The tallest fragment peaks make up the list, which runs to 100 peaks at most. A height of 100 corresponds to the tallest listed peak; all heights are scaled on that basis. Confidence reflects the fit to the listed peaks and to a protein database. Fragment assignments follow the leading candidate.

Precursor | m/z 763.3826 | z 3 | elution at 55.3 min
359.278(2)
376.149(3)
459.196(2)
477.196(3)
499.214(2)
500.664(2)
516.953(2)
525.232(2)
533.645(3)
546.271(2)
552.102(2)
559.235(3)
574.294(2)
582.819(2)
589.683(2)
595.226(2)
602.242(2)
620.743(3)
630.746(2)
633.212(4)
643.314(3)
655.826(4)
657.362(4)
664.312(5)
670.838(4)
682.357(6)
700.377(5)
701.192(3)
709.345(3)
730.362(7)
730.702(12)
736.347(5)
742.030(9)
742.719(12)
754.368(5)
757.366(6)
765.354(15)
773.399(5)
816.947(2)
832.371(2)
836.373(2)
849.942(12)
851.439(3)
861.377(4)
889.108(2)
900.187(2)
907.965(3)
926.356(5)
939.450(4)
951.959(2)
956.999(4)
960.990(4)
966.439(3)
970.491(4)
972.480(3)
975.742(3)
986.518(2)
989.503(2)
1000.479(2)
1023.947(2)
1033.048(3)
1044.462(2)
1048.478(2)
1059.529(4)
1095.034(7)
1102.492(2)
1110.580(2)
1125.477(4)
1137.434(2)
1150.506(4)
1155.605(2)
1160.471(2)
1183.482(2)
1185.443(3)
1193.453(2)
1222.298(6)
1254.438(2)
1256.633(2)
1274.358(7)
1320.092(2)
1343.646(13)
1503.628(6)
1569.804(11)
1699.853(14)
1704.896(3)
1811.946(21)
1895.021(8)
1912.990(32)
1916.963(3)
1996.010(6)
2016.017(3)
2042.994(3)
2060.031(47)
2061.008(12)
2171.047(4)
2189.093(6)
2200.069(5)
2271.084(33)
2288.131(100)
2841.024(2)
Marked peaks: {"b3": 376.149, "b4-H2O": 459.196, "b4": 477.196, "y6": 657.362, "y19^3+": 730.362, "y19^3+ iso1": 730.702, "y15^2+": 849.942, "y17^2+": 956.999, "y9": 972.480, "b9": 1059.529, "y19^2+": 1095.034, "y12": 1343.646, "y14": 1569.804, "y16": 1811.946, "y17-H2O": 1895.021, "y17": 1912.990, "b16": 1916.963, "y18-NH3": 2042.994, "y18": 2060.031, "y19-H2O": 2171.047, "y19": 2189.093, "prec": 2288.131}
Peptide call: VEM(+15.99)TLEILNEKEADERPAGK
Estimated confidence: secure
Mods: oxidation on M3 | Elemental formula: C96H162N26O36S | Theoretical neutral mass: 2287.1366 Da | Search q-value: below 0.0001 | Source protein: Myoferlin (MYOF, Q9NZM1) | Observed mass: 2287.126 Da | Stretches of unproven order: E10-K11, E12-D14, E15-R16, P17-K20

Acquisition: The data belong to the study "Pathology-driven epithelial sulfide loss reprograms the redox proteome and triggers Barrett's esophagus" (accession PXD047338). Sample from Homo sapiens. Sample details: material: esophageal biopsy. The digest was prepared with trypsin. The data come from timsTOF Pro 2.